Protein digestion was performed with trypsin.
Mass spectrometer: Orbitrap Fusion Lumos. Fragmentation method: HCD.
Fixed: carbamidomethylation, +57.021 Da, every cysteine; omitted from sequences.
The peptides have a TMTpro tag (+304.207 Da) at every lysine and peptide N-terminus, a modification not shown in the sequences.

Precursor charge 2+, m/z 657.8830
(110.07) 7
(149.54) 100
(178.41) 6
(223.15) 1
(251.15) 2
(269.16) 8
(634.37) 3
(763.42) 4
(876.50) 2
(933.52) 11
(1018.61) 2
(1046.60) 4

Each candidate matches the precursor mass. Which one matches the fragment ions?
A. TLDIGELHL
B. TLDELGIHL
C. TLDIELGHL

B (TLDELGIHL).

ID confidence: 0.99
Peak labels: 110.07: immonium H, 251.15: y2-H2O, 269.16: y2, 634.37: b3, 763.42: b4, 876.50: b5, 933.52: b6, 1018.61: a7, 1046.60: b7